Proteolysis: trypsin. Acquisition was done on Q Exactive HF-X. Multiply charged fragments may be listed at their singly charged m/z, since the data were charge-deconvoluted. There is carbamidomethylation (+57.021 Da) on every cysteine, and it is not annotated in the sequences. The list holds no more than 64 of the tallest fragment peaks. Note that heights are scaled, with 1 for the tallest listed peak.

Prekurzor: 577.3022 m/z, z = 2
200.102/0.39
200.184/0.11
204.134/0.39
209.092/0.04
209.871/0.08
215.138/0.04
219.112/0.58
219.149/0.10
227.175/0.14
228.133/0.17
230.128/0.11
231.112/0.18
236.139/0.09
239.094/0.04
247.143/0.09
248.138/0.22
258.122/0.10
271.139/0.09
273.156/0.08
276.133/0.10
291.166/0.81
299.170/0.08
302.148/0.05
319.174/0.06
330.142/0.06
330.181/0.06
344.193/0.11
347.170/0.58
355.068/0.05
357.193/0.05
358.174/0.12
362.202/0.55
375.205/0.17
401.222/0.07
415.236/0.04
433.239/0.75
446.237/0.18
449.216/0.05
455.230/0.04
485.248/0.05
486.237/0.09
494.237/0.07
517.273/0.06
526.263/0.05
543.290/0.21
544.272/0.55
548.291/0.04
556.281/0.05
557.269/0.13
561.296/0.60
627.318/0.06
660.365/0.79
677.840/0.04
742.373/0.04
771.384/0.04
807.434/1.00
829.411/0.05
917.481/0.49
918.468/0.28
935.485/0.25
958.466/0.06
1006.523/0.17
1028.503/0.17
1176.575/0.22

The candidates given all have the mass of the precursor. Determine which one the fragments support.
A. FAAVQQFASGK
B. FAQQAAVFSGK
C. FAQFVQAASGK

C
The b and y ion matches total 8 for A, 7 for B and 12 for C.

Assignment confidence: 99%
Peak annotations:
200.102,AQ internal
204.134,y2
219.112,b2
219.149,FV-CO internal
228.133,VQ internal
247.143,FV internal
248.138,QF-CO internal
271.139,QAA internal
273.156,y3-H2O
276.133,QF internal
291.166,y3
299.170,VQA internal
319.174,a3
330.142,b3-NH3
344.193,y4-H2O
347.170,b3
362.202,y4
433.239,y5
446.237,AQFV internal
494.237,b4
543.290,y6-H2O
544.272,y6-NH3
561.296,y6
660.365,y7
807.434,y8
917.481,y9-H2O
918.468,y9-NH3
935.485,y9
1006.523,y10